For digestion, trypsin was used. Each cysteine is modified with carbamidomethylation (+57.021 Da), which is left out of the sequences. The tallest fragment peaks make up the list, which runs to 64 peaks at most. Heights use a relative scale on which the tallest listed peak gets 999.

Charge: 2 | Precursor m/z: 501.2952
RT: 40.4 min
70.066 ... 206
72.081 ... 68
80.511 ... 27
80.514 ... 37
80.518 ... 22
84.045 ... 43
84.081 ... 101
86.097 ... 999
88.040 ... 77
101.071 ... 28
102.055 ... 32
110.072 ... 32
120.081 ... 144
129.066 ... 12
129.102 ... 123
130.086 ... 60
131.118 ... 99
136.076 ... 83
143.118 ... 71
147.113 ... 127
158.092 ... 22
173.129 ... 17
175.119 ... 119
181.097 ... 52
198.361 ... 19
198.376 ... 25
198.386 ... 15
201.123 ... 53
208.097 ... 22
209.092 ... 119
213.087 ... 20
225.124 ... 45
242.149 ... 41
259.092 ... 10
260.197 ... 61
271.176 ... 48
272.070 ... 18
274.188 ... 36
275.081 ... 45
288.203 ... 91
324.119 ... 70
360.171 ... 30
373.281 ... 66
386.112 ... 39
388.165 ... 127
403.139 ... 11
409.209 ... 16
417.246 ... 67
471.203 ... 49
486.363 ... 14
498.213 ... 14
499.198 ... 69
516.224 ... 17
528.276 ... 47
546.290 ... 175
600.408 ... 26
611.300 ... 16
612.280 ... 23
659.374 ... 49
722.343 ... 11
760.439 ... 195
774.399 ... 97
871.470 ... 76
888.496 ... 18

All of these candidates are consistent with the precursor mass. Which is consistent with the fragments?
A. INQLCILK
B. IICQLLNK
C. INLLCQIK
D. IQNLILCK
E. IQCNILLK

Option E, IQCNILLK. Matched b and y ions stand at 4 for A, 2 for B, 3 for C, 4 for D and 9 for E.

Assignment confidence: confident
Peak identities:
m/z 147.113: y1
m/z 260.197: y2
m/z 373.281: y3
m/z 486.363: y4
m/z 600.408: y5
m/z 760.439: y6
m/z 888.496: y7
m/z 242.149: b2
m/z 516.224: b4
m/z 129.102: y1-H2O
m/z 130.086: y1-NH3
m/z 871.470: y7-NH3
m/z 225.124: b2-NH3
m/z 498.213: b4-H2O
m/z 499.198: b4-NH3
m/z 611.300: b5-H2O
m/z 612.280: b5-NH3
m/z 275.081: internal CN
m/z 388.165: internal CNI
m/z 403.139: internal QCN
m/z 84.045: Q-NH3 immonium
m/z 84.081: K-NH3 immonium
m/z 86.097: L/I immonium
m/z 101.071: Q immonium